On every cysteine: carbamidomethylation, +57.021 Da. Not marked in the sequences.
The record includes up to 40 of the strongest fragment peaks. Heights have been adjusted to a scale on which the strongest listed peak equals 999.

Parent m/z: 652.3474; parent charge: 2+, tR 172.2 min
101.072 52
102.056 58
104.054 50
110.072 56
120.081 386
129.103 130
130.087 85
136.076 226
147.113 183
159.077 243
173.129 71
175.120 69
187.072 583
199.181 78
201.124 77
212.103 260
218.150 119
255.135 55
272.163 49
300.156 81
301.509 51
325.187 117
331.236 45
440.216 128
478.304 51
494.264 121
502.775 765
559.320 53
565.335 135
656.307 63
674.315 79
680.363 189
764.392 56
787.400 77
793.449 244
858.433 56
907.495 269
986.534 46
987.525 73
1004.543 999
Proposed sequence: DALPNLDSFLAK - 99%
Formula: C59H94N14O19
Theoretical neutral mass: 1302.6820 Da
Precursor mass error: -1.3 ppm
Bonds covered: 10 of 11
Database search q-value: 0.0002
Species: Gallus gallus
Order taken from the database: D1-A2
Identified fragments:
* 1004.54 = y9
* 502.78 = y9(2+)
* 187.07 = b2
* 120.08 = immonium F
* 907.50 = y8
* 212.10 = int. PN
* 793.45 = y7
* 159.08 = a2
* 680.36 = y6
* 147.11 = y1
* 565.34 = y5
* 129.10 = y1-H2O
* 440.22 = int. PNLD
* 494.26 = y9-NH3(2+)
* 218.15 = y2
* 325.19 = int. LPN
* 130.09 = y1-NH3
* 300.16 = b3
* 674.32 = int. PNLDSF
* 201.12 = y2-NH3
* 987.53 = y9-NH3
* 559.32 = y10(2+)
* 478.30 = y4
* 272.16 = a3
* 986.53 = y9-H2O
* 331.24 = y3

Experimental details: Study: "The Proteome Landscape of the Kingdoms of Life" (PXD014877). Recorded for this sample: organism: Gallus gallus; fraction: high-pH fraction 7. Digestion of the proteins employed trypsin. Data were collected with HCD fragmentation on Q Exactive.